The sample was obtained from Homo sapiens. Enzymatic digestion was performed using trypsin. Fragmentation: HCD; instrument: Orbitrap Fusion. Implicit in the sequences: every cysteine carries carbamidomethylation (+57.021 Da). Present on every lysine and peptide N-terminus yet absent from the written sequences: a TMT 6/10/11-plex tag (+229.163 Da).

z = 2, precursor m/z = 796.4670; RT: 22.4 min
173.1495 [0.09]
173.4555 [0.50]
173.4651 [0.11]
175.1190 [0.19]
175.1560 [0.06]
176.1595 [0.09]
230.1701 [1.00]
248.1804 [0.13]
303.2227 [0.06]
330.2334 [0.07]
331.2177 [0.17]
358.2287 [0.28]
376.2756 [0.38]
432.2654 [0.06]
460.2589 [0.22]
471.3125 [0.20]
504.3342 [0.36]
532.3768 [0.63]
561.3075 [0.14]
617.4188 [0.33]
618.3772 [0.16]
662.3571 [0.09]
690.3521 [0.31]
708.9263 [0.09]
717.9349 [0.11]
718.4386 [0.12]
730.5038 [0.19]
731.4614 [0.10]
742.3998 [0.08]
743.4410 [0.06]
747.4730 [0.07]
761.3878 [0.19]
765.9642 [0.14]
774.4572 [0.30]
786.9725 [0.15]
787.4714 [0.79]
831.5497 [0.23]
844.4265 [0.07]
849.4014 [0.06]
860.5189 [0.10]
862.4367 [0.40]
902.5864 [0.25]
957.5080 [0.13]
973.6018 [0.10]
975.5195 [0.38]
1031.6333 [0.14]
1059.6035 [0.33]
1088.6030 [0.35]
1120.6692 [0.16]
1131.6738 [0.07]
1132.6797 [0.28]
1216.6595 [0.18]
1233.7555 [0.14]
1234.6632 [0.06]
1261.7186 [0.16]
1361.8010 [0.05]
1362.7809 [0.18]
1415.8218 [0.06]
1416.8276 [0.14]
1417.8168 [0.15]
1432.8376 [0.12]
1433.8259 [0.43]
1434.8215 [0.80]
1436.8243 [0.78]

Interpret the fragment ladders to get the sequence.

Precursor m/z 796.4670, charge 2+, neutral mass 1590.919 Da.

For the y series, read from the C-terminus and start from water plus a proton (19.018):
y1 376.2756: +357.2578 = K(+229.16)
y2 504.3342: +128.0586 = Q
y3 617.4188: +113.0846 = L/I
y4 730.5038: +113.0850 = L/I
y5 831.5497: +101.0459 = T
y6 902.5864: +71.0367 = A
y7 1031.6333: +129.0469 = E
y8 1132.6797: +101.0464 = T
y9 1261.7186: +129.0389 = E
Spacing between the final y ion and MH+: 330.21 = T with the terminal +229.16

The b series goes from the N-terminus, and its starting value is a proton (1.007):
b1 331.2177: +330.2104 = T with the terminal +229.16
b2 460.2589: +129.0412 = E
b3 561.3075: +101.0486 = T
b4 690.3521: +129.0446 = E
b5 761.3878: +71.0357 = A
b6 862.4367: +101.0489 = T
b7 975.5195: +113.0828 = L/I
b8 1088.6030: +113.0835 = L/I
b9 1216.6595: +128.0565 = Q
Delta mass, final b ion to full peptide (MH+ minus water): 357.26 = K(+229.16)

For the matched peptide, TETEATLLQK, the calculated mass is 1590.923 Da. The ladders do not distinguish L from I.

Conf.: secure, 99%
Ion assignments: 230.1701 tag ion, 862.4367 b6, 975.5195 b7, 376.2756 y1, 504.3342 y2, 1088.6030 b8, 617.4188 y3, 690.3521 b4, 1132.6797 y8, 902.5864 y6, 831.5497 y5, 460.2589 b2, 761.3878 b5, 730.5038 y4, 1216.6595 b9, 331.2177 b1, 1261.7186 y9, 1031.6333 y7, 561.3075 b3, 957.5080 b7-H2O, 662.3571 a4, 844.4265 b6-H2O, 303.2227 a1, 432.2654 a2
Looks chimeric with: QIFLGGVDKR (2+, m/z 795.99): 175.1190 y1, 471.3125 b2, 532.3768 y2, 618.3772 b3, 731.4614 b4, 860.5189 y6, 973.6018 y7, 1059.6035 b8, 1120.6692 y8, 1233.7555 y9